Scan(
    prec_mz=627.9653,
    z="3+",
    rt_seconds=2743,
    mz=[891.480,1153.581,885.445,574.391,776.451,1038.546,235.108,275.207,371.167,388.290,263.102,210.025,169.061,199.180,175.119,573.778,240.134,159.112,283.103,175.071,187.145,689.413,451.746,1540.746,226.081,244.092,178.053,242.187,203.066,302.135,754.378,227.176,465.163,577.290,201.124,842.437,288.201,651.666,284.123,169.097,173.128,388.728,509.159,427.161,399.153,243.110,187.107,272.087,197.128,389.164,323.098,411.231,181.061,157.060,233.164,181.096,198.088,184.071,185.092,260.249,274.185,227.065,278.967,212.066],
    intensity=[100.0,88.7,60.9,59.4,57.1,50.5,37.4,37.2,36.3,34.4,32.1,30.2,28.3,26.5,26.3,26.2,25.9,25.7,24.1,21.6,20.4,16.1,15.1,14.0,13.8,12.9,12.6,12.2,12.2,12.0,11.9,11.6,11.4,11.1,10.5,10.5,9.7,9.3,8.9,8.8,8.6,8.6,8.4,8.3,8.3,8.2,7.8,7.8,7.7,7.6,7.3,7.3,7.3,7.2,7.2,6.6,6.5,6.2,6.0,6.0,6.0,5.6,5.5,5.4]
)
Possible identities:
#1 ANNQDSVDFDSDSVLKK: confident
Calculated mass: 1880.8752 Da
Error: -0.6 ppm
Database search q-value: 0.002
Observed mass: 1880.874 Da
Specificity: one end was not made by the enzyme
Residues whose order the peaks leave open: A1-V7, S13-V14
Identified fragments:
ion	m/z
internal SV-CO	159.112
b2-NH3	169.061
internal SV-H2O	169.097
internal DS-CO	175.071
internal SV	187.107
internal DS	203.066
internal DF-CO	235.108
internal LK	242.187
internal NQ	243.110
internal QD	244.092
internal DF	263.102
y2	275.207
b3-NH3	283.103
internal DSV-H2O	284.123
internal DSV	302.135
y3	388.290
y7++	388.728
internal SDSV	389.164
internal DFDS	465.163
y5	574.391
y10++	577.290
y6	689.413
y7	776.451
y8	891.480
y9	1038.546
y10	1153.581

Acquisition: Tissue lysis, acetone precipitation, reduction and alkylation, trypsin digestion, ZipTip C18 cleanup; nano-LC on a 50 cm PepMap C18 column with a Q Exactive, data-dependent top-10 HCD, label-free quantification. Recorded for this sample: organism: Carassius carassius. Protein digestion was performed with trypsin. Spectra were acquired on Q Exactive.